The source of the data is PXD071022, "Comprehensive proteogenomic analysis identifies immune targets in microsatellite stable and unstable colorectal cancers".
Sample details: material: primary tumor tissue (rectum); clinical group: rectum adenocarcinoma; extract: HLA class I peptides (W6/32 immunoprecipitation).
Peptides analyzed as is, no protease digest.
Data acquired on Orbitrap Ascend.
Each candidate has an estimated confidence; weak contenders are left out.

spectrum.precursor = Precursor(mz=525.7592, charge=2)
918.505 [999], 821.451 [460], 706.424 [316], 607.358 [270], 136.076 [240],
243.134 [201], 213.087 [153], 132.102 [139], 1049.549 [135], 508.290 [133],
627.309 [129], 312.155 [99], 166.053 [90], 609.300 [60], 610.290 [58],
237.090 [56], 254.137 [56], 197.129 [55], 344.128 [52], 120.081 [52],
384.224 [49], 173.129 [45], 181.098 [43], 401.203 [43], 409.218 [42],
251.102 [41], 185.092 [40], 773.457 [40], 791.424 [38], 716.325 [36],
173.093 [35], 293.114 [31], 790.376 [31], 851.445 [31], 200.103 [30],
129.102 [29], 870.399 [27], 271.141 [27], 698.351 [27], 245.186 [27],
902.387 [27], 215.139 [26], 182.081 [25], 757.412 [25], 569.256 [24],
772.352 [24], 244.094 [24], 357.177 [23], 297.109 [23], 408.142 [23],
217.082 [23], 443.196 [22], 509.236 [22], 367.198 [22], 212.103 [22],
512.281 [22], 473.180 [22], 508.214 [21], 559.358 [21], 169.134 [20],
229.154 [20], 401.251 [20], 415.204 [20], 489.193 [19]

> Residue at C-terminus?
Leucine or isoleucine (L/I).

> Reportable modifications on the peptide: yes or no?
No modifications to list.

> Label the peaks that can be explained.
132.102 y1; 200.103 b2; 271.141 b3; 384.224 b4; 512.281 b5; 627.309 b6; 790.376 b7; 243.134 y2-H2O; 367.198 b4-NH3; 609.300 b6-H2O; 610.290 b6-NH3; 902.387 b8-NH3; 357.177 internal LQD; 408.142 internal DYE; 136.076 imm. Y

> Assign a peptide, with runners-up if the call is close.
QAALQDYEL
P(correct): 0.99
Alternative assignments: -
Apparently also in the isolation window: MPDVVVRSF, 2+, precursor 525.28. Ions: 344.128 b3; 409.218 y3; 443.196 b4; 508.290 y4; 607.358 y5; 706.424 y6; 821.451 y7; 918.505 y8